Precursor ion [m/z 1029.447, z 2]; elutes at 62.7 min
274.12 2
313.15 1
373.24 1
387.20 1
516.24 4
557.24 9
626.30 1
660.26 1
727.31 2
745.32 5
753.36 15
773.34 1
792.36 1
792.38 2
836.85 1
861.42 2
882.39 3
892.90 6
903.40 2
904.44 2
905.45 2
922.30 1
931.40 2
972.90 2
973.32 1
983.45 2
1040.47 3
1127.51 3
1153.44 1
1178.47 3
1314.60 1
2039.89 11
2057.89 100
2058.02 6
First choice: IC[Carbamidomethyl]LEGGDWSGTEPVC[Carbamidomethyl]YSK, 0.99
Share of listed intensity explained: 80%; Backbone bonds with an ion: 11 of 17; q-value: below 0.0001; Residues whose order the peaks leave open: G5-D7, P13-V14, C15-K18
Peak assignments:
  274.12 b2
  387.20 b3
  516.24 b4
  557.24 y4
  727.31 b7-H2O
  745.32 b7
  753.36 y6
  882.39 y7
  892.90 y16++
  903.40 a8
  931.40 b8
  972.90 y17++
  983.45 y8
  1040.47 y9
  1127.51 y10
  2057.89 prec

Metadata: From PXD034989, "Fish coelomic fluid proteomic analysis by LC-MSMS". Proteolytic enzyme: trypsin. Acquisition instrument: timsTOF Pro.